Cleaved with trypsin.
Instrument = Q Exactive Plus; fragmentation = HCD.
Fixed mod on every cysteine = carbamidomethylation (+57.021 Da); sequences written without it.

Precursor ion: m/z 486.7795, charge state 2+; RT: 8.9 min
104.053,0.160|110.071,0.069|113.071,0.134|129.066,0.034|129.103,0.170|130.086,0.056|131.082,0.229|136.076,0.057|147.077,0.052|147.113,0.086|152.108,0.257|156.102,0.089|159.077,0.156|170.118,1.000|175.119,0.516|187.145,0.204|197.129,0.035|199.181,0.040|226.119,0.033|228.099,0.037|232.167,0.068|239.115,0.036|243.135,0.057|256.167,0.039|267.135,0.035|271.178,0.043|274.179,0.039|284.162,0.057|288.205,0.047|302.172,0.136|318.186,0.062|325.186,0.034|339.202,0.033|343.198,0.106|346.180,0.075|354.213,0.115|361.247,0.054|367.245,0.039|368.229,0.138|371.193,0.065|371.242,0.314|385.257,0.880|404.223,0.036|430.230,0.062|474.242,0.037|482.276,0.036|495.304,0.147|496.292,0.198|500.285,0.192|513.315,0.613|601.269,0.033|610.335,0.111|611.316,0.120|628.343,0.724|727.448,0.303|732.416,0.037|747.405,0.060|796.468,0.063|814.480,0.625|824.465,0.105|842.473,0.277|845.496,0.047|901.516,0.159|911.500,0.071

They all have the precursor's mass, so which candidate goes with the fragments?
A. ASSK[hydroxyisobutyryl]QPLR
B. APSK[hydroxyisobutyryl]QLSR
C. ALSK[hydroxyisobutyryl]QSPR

A.

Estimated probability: 0.90
Matched peaks:
| m/z | ion |
|---|---|
| 131.082 | a2 |
| 159.077 | b2 |
| 175.119 | y1 |
| 226.119 | internal QP |
| 228.099 | b3-H2O |
| 271.178 | y2-NH3 |
| 274.179 | internal SK[hydroxyisobutyryl]-CO |
| 284.162 | internal SK[hydroxyisobutyryl]-H2O |
| 288.205 | y2 |
| 302.172 | internal SK[hydroxyisobutyryl] |
| 339.202 | internal QPL |
| 343.198 | internal K[hydroxyisobutyryl]Q |
| 367.245 | y3-H2O |
| 368.229 | y3-NH3 |
| 385.257 | y3 |
| 430.230 | internal SK[hydroxyisobutyryl]Q |
| 495.304 | y4-H2O |
| 496.292 | y4-NH3 |
| 513.315 | y4 |
| 727.448 | y5 |
| 796.468 | y6-H2O |
| 814.480 | y6 |
| 901.516 | y7 |